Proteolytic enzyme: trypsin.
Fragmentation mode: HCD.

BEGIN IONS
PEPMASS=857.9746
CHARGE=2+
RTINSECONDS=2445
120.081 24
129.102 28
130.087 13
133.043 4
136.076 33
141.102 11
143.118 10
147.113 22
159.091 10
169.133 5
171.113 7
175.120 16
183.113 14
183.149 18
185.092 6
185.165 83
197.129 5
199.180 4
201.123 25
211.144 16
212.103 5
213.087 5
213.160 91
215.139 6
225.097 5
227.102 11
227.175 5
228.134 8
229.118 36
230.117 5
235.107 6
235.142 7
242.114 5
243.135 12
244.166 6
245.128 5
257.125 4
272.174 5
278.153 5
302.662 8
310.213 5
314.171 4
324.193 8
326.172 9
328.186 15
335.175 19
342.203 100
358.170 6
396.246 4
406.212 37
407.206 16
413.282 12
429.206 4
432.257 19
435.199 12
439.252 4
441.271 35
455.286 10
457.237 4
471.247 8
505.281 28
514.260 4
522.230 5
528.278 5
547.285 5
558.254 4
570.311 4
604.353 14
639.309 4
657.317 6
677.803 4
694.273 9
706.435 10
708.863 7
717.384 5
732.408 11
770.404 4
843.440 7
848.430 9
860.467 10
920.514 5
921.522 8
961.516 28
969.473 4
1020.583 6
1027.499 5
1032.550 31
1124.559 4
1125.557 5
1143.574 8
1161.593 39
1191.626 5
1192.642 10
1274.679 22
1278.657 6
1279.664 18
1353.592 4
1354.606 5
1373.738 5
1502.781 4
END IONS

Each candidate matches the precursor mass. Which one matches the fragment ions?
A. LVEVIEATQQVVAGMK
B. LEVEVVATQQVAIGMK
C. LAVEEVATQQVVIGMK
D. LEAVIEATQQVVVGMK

A. Matching b and y ions: 17 for A, 8 for B, 3 for C and 5 for D.

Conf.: 99%
Peak assignments:
- y1-H2O, 129.10
- y1-NH3, 130.09
- int VA-CO, 143.12
- y1, 147.11
- int VA, 171.11
- a2, 185.17
- int VE-CO, 201.12
- b2, 213.16
- int IE-CO, 215.14
- int QV, 228.13
- int VE, 229.12
- int IE, 243.14
- int QQ, 257.13
- y2, 278.15
- int IEA, 314.17
- b3-H2O, 324.19
- int VEV, 328.19
- y3, 335.18
- b3, 342.20
- int TQQ, 358.17
- y4, 406.21
- int ATQQ, 429.21
- b4, 441.27
- int EVIE, 471.25
- y5, 505.28
- y6, 604.35
- y7, 732.41
- y8-NH3, 843.44
- y8, 860.47
- y9, 961.52
- y10, 1032.55
- y11-H2O, 1143.57
- y11, 1161.59
- y12, 1274.68
- y13, 1373.74
- y14, 1502.78